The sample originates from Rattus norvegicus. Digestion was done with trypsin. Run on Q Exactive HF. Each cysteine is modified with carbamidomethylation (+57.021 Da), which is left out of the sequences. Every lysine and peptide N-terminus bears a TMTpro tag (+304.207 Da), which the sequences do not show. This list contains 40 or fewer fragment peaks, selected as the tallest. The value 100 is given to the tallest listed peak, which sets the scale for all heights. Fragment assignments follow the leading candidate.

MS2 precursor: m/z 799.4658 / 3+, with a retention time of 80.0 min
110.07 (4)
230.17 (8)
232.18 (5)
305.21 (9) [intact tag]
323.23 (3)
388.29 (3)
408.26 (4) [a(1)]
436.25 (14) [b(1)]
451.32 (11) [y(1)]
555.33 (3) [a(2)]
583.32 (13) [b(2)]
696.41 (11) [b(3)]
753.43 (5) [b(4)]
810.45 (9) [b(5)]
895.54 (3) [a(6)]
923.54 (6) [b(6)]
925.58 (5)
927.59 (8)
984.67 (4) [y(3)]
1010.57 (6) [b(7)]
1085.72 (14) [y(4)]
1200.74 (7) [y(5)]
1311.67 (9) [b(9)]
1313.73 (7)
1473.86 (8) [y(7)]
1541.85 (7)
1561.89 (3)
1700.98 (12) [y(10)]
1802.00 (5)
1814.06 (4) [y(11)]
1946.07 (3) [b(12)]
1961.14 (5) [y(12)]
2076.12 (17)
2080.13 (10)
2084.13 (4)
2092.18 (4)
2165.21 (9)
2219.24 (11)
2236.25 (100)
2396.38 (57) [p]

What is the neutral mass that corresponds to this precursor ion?
The expression (m/z − 1.00728) × 3 evaluates to 2395.376 Da.

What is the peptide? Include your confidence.
MFIGGLSWDTTKK - 99%

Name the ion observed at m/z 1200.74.
m/z 1200.74 represents y(5), namely the last 5 residues (DTTKK), charge 1+.

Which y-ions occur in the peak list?
y1, y3, y4, y5, y7, y10, y11 and y12.

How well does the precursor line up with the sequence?
Theoretical m/z = 799.4658, thus error = 0.0 ppm.

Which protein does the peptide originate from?
Heterogeneous nuclear ribonucleoprotein D0 (Hnrnpd, Q9JJ54), residues 97 to 109; the same sequence is also encoded elsewhere (other genes: 1).